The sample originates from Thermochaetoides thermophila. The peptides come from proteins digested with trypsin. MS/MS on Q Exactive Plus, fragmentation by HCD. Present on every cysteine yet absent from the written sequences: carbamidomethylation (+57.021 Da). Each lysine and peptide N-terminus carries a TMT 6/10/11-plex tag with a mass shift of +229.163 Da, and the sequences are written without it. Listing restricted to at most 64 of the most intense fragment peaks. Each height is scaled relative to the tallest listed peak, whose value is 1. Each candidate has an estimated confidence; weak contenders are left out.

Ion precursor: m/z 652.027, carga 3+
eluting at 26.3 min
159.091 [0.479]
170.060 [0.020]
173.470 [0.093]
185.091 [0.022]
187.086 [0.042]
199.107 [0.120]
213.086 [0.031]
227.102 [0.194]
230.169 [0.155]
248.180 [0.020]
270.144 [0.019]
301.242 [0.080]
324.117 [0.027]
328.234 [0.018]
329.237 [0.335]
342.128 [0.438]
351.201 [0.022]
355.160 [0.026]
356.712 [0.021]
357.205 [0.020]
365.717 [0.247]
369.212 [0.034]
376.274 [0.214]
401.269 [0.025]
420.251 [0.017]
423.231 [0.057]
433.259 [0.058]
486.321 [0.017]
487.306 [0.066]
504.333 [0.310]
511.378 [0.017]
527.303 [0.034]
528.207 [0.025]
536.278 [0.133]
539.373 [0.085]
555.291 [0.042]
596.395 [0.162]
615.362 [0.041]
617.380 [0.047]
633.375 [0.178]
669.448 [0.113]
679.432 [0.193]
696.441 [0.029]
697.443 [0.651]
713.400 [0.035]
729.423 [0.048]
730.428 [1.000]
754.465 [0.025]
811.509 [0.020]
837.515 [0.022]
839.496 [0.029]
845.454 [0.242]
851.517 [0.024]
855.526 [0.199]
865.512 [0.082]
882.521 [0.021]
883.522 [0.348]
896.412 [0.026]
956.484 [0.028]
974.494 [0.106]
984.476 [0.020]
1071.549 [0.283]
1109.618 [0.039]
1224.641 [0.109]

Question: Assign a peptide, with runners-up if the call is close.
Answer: VPLGTWPEDPEQK
Assignment confidence: very high, 99%
Other possibilities: none found

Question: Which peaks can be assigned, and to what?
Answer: 159.091 (Imm-W) | 185.091 (DP-CO internal) | 199.107 (PE-CO internal) | 213.086 (DP internal) | 227.102 (PE internal) | 230.169 (cleaved tag) | 301.242 (a1+) | 324.117 (PED-H2O internal) | 329.237 (b1+) | 342.128 (PED internal) | 355.160 (PEQ internal) | 356.712 (y4-H2O++) | 357.205 (y4-NH3++) | 365.717 (y4++) | 369.212 (PLGT internal) | 376.274 (y1+) | 423.231 (y5++) | 486.321 (y2-H2O+) | 487.306 (y2-NH3+) | 504.333 (y2+) | 511.378 (a3+) | 528.207 (WPED internal) | 536.278 (y7++) | 539.373 (b3+) | 555.291 (PLGTW internal) | 596.395 (b4+) | 615.362 (y3-H2O+) | 633.375 (y3+) | 669.448 (a5+) | 679.432 (b5-H2O+) | 697.443 (b5+) | 713.400 (y4-NH3+) | 730.428 (y4+) | 845.454 (y5+) | 855.526 (a6+) | 865.512 (b6-H2O+) | 883.522 (b6+) | 956.484 (y6-H2O+) | 974.494 (y6+) | 1071.549 (y7+) | 1109.618 (b8+) | 1224.641 (b9+)

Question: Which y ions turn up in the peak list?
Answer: y1, y2, y3, y4, y5, y6 and y7.

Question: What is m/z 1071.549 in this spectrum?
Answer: You are looking at y7+ at m/z 1071.549, which corresponds to the last 7 residues (PEDPEQK), charge 1+.

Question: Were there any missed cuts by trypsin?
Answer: The peptide contains none.